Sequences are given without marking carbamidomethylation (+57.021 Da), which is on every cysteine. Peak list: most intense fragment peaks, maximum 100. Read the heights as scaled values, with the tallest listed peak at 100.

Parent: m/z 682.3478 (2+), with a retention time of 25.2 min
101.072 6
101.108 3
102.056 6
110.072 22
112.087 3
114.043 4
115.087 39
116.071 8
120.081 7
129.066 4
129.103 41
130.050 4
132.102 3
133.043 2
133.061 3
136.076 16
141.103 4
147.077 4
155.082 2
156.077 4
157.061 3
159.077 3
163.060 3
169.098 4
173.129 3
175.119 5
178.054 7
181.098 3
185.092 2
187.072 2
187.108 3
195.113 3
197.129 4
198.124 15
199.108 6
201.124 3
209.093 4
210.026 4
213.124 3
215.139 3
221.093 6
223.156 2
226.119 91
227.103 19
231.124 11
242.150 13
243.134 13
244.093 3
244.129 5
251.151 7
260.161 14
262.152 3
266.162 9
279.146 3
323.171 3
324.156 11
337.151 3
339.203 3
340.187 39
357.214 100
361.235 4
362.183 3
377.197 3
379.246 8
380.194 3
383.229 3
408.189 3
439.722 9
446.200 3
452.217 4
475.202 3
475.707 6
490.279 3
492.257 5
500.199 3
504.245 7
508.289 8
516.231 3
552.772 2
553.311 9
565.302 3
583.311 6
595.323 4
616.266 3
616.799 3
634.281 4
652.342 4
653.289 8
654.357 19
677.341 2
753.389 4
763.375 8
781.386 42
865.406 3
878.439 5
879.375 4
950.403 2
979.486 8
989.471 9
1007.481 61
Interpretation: KHLESGEPEPQL (prob. 0.99)
Modified residues: none
Chemical formula: C59H94N16O21
Precursor mass error: +2.3 ppm
Explained intensity: 65%
Bond coverage: 10 of 11
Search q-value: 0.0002
Measured neutral mass: 1362.681 Da
Peak assignments:
132.102,y1
260.161,y2
357.214,y3
583.311,y5
266.162,b2
379.246,b3
508.289,b4
595.323,b5
652.342,b6
781.386,b7
878.439,b8
439.722,b8(2+)
1007.481,b9
504.245,b9(2+)
552.772,b10(2+)
616.799,b11(2+)
242.150,y2-H2O
243.134,y2-NH3
339.203,y3-H2O
340.187,y3-NH3
565.302,y5-H2O
361.235,b3-H2O
490.279,b4-H2O
763.375,b7-H2O
989.471,b9-H2O
101.108,a1
753.389,a7
979.486,a9
159.077,int(GE-CO)
187.072,int(GE)
198.124,int(PQ-CO)
199.108,int(EP-CO)
209.093,int(EP-H2O)
223.156,int(HL-CO)
226.119,int(PQ)
227.103,int(EP)
251.151,int(HL)
324.156,int(PEP)
362.183,int(HLE-H2O)
380.194,int(HLE)
452.217,int(PEPQ)
101.072,imm Q
102.056,imm E
110.072,imm H

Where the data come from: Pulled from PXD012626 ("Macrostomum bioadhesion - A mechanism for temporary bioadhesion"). The sample was prepared from Macrostomum lignano. The sample: strain: DV1; material: tail tissue; extract: deglycosylated. Proteins were subjected to digestion with Lys-N. Spectra from Q Exactive, fragmentation method HCD.